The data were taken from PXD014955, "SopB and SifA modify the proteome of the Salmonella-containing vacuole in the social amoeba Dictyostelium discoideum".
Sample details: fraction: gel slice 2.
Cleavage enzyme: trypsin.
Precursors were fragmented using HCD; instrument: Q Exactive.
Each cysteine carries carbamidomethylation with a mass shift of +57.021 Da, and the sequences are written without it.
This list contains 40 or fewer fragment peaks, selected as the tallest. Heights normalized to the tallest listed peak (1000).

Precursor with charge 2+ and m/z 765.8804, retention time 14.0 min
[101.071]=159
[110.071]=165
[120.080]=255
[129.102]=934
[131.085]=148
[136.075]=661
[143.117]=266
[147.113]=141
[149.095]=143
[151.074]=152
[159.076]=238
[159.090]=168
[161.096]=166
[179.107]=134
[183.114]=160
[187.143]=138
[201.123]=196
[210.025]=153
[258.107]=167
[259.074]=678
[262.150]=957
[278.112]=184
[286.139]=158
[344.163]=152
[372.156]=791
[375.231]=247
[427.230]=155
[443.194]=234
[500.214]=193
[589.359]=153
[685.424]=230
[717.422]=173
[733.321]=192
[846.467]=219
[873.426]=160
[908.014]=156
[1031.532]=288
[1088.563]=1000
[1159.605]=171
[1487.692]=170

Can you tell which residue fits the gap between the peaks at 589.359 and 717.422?
Observed 128.063, residue mass 128.059, matched to glutamine (Q).

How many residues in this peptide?
Length: 14 residues.

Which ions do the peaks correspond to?
1088.563  y10
262.150  y2
372.156  b3
259.074  b2
1031.532  y9
375.231  y3
443.194  b4
846.467  y7
201.123  internal-IS
500.214  b5
717.422  y6
1159.605  y11
258.107  internal-QE
101.071  imm(Q)
589.359  y5
344.163  a3

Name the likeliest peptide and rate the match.
(pyro)-QM(ox)IAGGQEQTLISR (secure)

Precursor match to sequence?
-3.0 ppm, based on a calculated m/z of 765.8827.